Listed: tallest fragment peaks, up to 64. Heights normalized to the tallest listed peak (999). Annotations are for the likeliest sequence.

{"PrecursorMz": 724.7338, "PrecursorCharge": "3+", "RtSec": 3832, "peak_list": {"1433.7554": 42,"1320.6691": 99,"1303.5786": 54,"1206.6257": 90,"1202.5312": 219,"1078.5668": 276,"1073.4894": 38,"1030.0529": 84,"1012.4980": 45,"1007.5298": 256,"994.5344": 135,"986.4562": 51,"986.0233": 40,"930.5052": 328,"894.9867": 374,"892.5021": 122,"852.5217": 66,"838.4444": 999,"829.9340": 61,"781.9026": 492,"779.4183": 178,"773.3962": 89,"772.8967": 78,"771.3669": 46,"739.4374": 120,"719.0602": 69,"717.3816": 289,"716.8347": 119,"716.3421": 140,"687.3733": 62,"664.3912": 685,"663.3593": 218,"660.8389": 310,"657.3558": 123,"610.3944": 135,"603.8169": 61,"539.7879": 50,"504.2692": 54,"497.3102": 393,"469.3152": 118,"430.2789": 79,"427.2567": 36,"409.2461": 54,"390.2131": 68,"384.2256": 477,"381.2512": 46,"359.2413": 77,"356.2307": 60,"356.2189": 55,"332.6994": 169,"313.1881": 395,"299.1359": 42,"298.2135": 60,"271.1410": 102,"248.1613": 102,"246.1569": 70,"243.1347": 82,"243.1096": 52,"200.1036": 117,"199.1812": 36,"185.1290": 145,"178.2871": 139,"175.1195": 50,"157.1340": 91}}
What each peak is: a2 (157.1340); y1 (175.1195); b2 (185.1290); internal-AQ (200.1036); internal-NQ (243.1096); internal-IE (243.1347); y2 (246.1569); internal-AQA (271.1410); internal-AII (298.2135); b3 (313.1881); y6++ (332.6994); internal-IIE (356.2189); a4 (356.2307); y3 (359.2413); b4 (384.2256); y7++ (390.2131); internal-AIIE (427.2567); y4 (430.2789); a5 (469.3152); b5 (497.3102); y9++ (504.2692); y10++ (539.7879); y11++ (603.8169); b6 (610.3944); y12++ (660.8389); y18+++ (663.3593); y6 (664.3912); y13++ (717.3816); precursor-NH3+++ (719.0602); b7 (739.4374); y14-H2O++ (772.8967); y14-NH3++ (773.3962); y7 (779.4183); y14++ (781.9026); y15-NH3++ (829.9340); y15++ (838.4444); b8 (852.5217); y8 (892.5021); y16++ (894.9867); y17++ (930.5052); y18-NH3++ (986.0233); y18++ (994.5344); y9 (1007.5298); y19++ (1030.0529); y10 (1078.5668); y11 (1206.6257); y12 (1320.6691); y13 (1433.7554)
Leading candidate: IAQAIIELNQADLDPHALAR
ID confidence: secure, 99%
Mods: none
Elemental formula: C95H158N28O30
Calculated monoisotopic mass: 2171.1699 Da
Precursor mass error: +4.5 ppm
Explained intensity: 87%
Backbone bonds with an ion: 18 of 19
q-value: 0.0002
Measured neutral mass: 2171.180 Da

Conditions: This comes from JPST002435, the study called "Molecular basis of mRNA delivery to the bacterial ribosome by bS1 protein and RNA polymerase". Taxon: Escherichia coli. Experimental condition: fraction: peptide SEC fraction 8. The enzyme used for digestion was trypsin. MS/MS on Orbitrap Fusion Lumos, fragmentation by HCD.